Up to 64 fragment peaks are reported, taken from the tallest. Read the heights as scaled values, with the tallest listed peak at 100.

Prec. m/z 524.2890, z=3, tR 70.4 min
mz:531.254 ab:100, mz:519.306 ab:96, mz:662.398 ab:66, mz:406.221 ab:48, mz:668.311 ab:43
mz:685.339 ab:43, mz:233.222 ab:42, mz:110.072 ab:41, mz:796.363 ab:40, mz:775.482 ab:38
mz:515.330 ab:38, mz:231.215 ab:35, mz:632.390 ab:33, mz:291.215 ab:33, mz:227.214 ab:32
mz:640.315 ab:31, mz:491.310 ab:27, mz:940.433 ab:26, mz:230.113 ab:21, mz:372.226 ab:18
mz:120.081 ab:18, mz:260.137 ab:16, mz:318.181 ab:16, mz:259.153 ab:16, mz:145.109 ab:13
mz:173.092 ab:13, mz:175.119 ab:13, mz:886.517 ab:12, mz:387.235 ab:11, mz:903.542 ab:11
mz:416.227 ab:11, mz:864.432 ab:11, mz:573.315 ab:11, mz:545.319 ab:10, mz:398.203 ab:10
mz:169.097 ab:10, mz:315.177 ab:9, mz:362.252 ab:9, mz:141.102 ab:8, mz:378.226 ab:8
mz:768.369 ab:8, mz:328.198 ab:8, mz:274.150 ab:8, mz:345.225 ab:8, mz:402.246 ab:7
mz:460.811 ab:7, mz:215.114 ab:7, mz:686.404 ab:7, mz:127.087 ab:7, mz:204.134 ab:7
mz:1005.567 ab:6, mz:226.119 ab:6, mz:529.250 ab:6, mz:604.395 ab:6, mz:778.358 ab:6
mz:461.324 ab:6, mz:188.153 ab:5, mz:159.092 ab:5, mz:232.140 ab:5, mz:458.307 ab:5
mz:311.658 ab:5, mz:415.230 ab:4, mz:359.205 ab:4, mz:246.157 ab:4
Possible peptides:
1) [+144.1021]-DVGDHQLFGILGR: near certain
Elemental formula: C67[13C]3H111N20[15N]O20; Monoisotopic mass: 1569.8385 Da; Backbone bonds with an ion: 12 of 12; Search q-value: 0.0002; Order not fixed by the main ion series: none
Annotation: 110.072 imm H, 120.081 imm F, 145.109 cleaved tag, 175.119 y1, 215.114 y2-NH3, 232.140 y2, 260.137 b1, 318.181 LFG internal, 328.198 y3-NH3, 345.225 y3, 359.205 b2, 416.227 b3, 458.307 y4, 515.330 y5, 531.254 b4, 640.315 a5, 662.398 y6, 668.311 b5, 775.482 y7, 778.358 b6-H2O, 886.517 y8-NH3, 903.542 y8

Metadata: Sample species: Neisseria gonorrhoeae. Recorded for this sample: material: cells; medium: GC agar; time: 20 h growth; extract: whole-cell lysate, tryptic peptides; itraq channels: reference strain ATCC 49226 (114) and three cephalosporin-resistant clinical isolates (115, 116, 117). Protease used: trypsin. MS instrument: Q Exactive.